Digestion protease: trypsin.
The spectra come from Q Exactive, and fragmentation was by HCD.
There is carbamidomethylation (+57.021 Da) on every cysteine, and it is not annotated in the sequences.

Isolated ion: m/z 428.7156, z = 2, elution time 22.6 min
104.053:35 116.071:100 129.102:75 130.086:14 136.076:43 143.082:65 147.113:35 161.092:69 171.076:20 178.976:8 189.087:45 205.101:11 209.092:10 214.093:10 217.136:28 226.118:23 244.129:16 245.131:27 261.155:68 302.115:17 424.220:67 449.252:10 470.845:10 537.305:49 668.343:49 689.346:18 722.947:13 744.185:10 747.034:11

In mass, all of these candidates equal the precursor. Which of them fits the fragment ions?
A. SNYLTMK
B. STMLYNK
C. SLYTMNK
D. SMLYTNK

Option B. In terms of matched b and y ions, the counts are 1 for A, 6 for B, 2 for C and 2 for D.

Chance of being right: 99%
Marked peaks: imm. M (104.053) | y1-H2O (129.102) | y1-NH3 (130.086) | imm. Y (136.076) | y1 (147.113) | a2 (161.092) | b2-H2O (171.076) | b2 (189.087) | internal-ML-CO (217.136) | y2-NH3 (244.129) | internal-ML (245.131) | y2 (261.155) | b3-H2O (302.115) | y3 (424.220) | y4 (537.305) | y5 (668.343)